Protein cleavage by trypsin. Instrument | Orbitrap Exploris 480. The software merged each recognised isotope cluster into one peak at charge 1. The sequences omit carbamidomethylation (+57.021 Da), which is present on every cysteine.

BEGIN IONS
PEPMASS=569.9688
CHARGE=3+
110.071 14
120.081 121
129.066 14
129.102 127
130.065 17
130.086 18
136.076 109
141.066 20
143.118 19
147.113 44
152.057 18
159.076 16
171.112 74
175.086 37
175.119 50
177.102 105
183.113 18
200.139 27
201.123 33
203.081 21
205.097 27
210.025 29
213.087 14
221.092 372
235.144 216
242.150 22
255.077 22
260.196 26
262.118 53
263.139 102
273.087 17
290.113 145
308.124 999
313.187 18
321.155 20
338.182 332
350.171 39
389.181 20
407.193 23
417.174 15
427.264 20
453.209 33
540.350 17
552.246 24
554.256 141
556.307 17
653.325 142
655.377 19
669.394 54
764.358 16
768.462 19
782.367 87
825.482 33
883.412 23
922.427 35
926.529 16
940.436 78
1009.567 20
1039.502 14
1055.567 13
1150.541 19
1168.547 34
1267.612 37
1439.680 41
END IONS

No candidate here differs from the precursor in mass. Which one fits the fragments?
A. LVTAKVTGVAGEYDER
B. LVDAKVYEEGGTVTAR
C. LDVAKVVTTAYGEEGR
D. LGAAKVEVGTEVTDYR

LGAAKVEVGTEVTDYR (D). How many b and y ions does each candidate match? 1 for A, 1 for B, 1 for C and 20 for D.

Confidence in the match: 99%
Peak assignments: 175.119 [y1+], 338.182 [y2+], 453.209 [y3+], 554.256 [y4+], 653.325 [y5+], 782.367 [y6+], 883.412 [y7+], 940.436 [y8+], 1039.502 [y9+], 1168.547 [y10+], 1267.612 [y11+], 171.112 [b2+], 242.150 [b3+], 313.187 [b4+], 540.350 [b6+], 669.394 [b7+], 768.462 [b8+], 825.482 [b9+], 926.529 [b10+], 1055.567 [b11+], 321.155 [y2-NH3+], 764.358 [y6-H2O+], 922.427 [y8-H2O+], 1150.541 [y10-H2O+], 143.118 [a2+], 136.076 [Y immonium]